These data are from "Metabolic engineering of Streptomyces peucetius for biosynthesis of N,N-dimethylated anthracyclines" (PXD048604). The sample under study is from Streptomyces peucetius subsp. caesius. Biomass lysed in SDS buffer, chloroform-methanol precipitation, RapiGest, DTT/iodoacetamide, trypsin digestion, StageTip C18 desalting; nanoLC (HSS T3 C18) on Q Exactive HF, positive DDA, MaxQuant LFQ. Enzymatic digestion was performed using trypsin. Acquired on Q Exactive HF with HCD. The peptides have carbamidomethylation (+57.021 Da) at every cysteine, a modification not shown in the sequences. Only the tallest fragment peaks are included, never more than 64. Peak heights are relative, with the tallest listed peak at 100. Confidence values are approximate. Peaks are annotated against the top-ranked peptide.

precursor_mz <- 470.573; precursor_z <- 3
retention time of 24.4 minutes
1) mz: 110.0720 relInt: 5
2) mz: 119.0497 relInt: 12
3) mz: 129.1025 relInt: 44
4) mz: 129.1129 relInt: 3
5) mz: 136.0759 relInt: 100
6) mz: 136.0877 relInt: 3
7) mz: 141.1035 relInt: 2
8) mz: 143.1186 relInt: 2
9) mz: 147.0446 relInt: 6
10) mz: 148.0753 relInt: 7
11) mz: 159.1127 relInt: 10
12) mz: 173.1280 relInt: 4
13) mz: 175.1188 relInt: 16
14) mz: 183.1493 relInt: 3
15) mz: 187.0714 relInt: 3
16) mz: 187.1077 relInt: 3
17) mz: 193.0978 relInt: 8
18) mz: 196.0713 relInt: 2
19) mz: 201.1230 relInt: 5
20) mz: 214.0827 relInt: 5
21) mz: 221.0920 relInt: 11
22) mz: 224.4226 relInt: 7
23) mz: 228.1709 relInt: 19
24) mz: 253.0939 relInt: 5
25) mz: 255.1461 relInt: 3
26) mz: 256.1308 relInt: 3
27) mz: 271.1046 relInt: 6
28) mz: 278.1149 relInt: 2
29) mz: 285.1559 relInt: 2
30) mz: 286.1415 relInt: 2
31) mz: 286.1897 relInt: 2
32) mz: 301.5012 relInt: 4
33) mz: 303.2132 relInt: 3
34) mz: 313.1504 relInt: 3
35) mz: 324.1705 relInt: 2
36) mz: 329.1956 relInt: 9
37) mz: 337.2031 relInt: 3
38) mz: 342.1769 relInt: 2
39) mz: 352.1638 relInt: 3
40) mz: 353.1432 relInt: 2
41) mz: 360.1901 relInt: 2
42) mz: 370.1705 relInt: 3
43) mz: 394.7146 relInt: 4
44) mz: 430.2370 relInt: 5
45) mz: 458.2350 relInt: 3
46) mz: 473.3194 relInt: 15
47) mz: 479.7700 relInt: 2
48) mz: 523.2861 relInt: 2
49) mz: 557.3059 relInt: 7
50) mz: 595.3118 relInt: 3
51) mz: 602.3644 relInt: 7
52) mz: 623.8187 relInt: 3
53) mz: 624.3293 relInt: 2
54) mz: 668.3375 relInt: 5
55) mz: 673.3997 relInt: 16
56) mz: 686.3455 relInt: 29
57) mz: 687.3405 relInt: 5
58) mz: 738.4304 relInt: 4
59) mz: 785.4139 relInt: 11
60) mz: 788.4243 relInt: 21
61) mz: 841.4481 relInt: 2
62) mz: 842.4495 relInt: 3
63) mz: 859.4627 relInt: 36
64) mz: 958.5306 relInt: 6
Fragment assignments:
imm R	129.1129
imm Y	136.0759
int SV-CO	159.1127
y1	175.1188
int AD	187.0714
int SV	187.1077
a2	193.0978
b2	221.0920
b3	278.1149
int VAD	286.1415
y2-NH3	286.1897
y2	303.2132
y6^2	337.2031
y7^2	394.7146
y8^2	430.2370
y4	473.3194
y9^2	479.7700
y10^2	523.2861
y12^2	595.3118
y5	602.3644
y13^2	623.8187
y6	673.3997
y7	788.4243
y8-H2O	841.4481
y8	859.4627
y9	958.5306
Interpretation: YGGSSVADAEGIKR - 99%
Modified residues: none | Chemical formula: C59H96N18O22 | Monoisotopic mass: 1408.6947 Da | Matched intensity: 55% | Protein: Aspartokinase (OGH68_19855, A0ABY6I924) | Protein's organism: Streptomyces peucetius | Measured neutral mass: 1408.697 Da